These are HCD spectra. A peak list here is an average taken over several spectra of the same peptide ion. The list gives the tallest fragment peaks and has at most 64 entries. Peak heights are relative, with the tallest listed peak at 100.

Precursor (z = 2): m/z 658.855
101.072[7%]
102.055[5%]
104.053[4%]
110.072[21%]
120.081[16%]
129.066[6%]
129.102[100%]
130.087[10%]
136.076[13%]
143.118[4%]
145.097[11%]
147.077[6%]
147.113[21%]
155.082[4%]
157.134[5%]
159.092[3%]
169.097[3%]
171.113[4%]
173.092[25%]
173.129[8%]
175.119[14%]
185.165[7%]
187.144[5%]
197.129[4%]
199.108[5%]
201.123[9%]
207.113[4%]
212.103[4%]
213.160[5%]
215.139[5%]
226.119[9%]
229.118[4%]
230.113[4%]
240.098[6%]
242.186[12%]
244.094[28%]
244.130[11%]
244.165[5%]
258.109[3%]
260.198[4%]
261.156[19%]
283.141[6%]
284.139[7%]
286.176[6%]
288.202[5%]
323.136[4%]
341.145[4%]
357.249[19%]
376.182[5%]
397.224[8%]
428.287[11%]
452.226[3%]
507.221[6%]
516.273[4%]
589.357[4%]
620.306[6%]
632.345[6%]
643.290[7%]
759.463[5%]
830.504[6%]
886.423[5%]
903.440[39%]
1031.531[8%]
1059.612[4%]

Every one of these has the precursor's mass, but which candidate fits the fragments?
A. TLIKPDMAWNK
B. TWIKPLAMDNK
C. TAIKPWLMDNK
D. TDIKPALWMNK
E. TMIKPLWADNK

Answer: C

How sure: 0.99
Assignments: 147.113 y1, 261.156 y2, 376.182 y3, 507.221 y4, 620.306 y5, 903.440 y7, 452.226 y7^2+, 1031.531 y8, 516.273 y8^2+, 173.092 b2, 286.176 b3, 129.102 y1-18, 130.087 y1-17, 244.130 y2-17, 155.082 b2-18, 145.097 a2, 397.224 internal PWL, 643.290 internal PWLMD, 104.053 M immonium, 159.092 W immonium